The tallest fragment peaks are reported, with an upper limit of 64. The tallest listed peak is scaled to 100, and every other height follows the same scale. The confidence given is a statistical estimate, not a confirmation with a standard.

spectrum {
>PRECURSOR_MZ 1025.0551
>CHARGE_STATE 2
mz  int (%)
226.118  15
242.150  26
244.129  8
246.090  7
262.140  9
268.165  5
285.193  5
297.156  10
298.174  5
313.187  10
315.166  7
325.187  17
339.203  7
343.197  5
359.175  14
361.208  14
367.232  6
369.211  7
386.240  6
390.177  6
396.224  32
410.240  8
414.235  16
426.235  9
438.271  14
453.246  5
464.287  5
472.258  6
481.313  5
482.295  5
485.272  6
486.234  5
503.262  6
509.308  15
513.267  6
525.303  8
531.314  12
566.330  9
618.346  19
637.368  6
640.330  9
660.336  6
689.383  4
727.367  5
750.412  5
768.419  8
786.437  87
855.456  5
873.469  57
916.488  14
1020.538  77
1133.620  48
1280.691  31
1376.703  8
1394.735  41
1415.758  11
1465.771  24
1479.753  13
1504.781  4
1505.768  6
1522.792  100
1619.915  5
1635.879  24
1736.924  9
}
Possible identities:
  AVAATIGANFIFSPASGIVDK	99%
Elemental formula: C94H149N23O28
Theoretical neutral mass: 2048.0942 Da
Share of listed intensity explained: 76%
Cleavages seen: 16 of 20
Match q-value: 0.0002
From protein: 26S proteasome subunit RPT4 (RPT4, P53549)
Position in protein: 234-254
Taxon: Saccharomyces cerevisiae
Observed mass: 2048.096 Da
Order not fixed by the main ion series: A1-A3, G17-I18, D20-K21
Marked peaks: 1522.792 -> y15, 786.437 -> y8, 1020.538 -> y10, 873.469 -> y9, 1133.620 -> y11, 1394.735 -> y13, 396.224 -> b5-H2O, 1280.691 -> y12, 242.150 -> b3, 1635.879 -> y16, 1465.771 -> y14, 618.346 -> y6, 414.235 -> b5, 509.308 -> b6-H2O, 916.488 -> b10, 361.208 -> y3, 531.314 -> y5, 313.187 -> b4, 1736.924 -> y17, 566.330 -> b7-H2O, 262.140 -> y2, 426.235 -> int. PASGI, 768.419 -> y8-H2O, 244.129 -> y2-H2O, 525.303 -> int. PASGIV, 1505.768 -> y15-NH3, 386.240 -> a5, 390.177 -> int. GANF, 637.368 -> b8-H2O, 343.197 -> y3-H2O, 855.456 -> y9-H2O, 285.193 -> a4, 689.383 -> y7, 1504.781 -> y15-H2O

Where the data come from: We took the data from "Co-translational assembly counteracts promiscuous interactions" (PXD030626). Species sampled: Saccharomyces cerevisiae. Recorded for this sample: material: affinity pull-down eluate. The digest was prepared with trypsin. Data acquired on Orbitrap Fusion Lumos. These are deconvoluted peaks, so an ion of higher charge, the precursor included, can appear at its 1+ m/z.